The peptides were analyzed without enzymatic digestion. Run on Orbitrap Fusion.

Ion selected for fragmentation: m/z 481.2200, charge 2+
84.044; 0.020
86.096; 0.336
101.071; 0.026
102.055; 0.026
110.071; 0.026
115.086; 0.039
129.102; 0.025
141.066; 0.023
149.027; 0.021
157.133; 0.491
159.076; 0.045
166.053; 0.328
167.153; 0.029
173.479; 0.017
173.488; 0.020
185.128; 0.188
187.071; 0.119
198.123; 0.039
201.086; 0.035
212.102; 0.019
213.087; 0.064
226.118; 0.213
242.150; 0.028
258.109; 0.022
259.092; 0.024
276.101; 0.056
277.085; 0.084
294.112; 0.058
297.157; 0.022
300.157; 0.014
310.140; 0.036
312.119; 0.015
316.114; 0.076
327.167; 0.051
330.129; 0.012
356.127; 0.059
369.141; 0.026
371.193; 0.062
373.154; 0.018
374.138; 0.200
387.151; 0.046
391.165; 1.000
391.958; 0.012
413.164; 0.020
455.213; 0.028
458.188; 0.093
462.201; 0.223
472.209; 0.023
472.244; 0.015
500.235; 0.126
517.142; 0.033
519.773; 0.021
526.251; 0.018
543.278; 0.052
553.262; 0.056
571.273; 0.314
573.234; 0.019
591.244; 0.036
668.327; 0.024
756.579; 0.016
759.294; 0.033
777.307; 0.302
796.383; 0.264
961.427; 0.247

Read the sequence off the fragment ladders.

The precursor ion at m/z 481.2200 carries charge 2+, so its neutral mass is 960.425 Da.

y ladder, read from the C-terminal end, beginning with water plus a proton (19.018):
y1 166.053: +147.035 = M(+15.99)
y2 294.112: +128.059 = Q
y3 391.165: +97.053 = P
y4 462.201: +71.036 = A
y5 591.244: +129.043 = E
y ion 777.307: +186.063 = possibly W, or A + D, or E + G
Between the last y ion and the whole peptide (MH+): 184.13 = possibly A + L/I

b-ion series, N-terminus onward, starting at 1.007 (a proton):
b2 185.128: +184.121 = possibly A + L/I
b3 242.150: +57.022 = G
b4 371.193: +129.043 = E
b5 500.235: +129.042 = E
b6 571.273: +71.038 = A
b7 668.327: +97.054 = P
b8 796.383: +128.056 = Q
Step from the last b ion to MH+ less water: 147.04 = M(+15.99)

Sequence with mass gaps: {184.121}GEEAPQM(+15.99).

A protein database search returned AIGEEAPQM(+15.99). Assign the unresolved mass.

AI accounts for the 184.121 gap (calc. 184.121).
Peptide mass: 960.422 Da (calculated).

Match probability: 99%
Matched peaks:
| m/z | ion |
|---|---|
| 84.04 | E-H2O immonium |
| 86.10 | L/I immonium |
| 101.07 | Q immonium |
| 102.06 | E immonium |
| 157.13 | a(2) |
| 159.08 | GE-CO internal |
| 166.05 | y(1) |
| 185.13 | b(2) |
| 187.07 | GE internal |
| 198.12 | PQ-CO internal |
| 201.09 | EA internal |
| 226.12 | PQ internal |
| 242.15 | b(3) |
| 259.09 | EE internal |
| 276.10 | y(2)-H2O |
| 277.09 | y(2)-NH3 |
| 294.11 | y(2) |
| 297.16 | APQ internal |
| 300.16 | IGE internal |
| 312.12 | EEA-H2O internal |
| 316.11 | GEE internal |
| 327.17 | y(3)-CH4SO |
| 330.13 | EEA internal |
| 371.19 | b(4) |
| 373.15 | y(3)-H2O |
| 374.14 | y(3)-NH3 |
| 387.15 | GEEA internal |
| 391.17 | y(3) |
| 462.20 | y(4) |
| 472.21 | parent-H2O 2+ |
| 472.24 | a(5) |
| 500.24 | b(5) |
| 543.28 | a(6) |
| 553.26 | b(6)-H2O |
| 571.27 | b(6) |
| 573.23 | y(5)-H2O |
| 591.24 | y(5) |
| 668.33 | b(7) |
| 759.29 | y(7)-H2O |
| 777.31 | y(7) |
| 796.38 | b(8) |
| 961.43 | parent |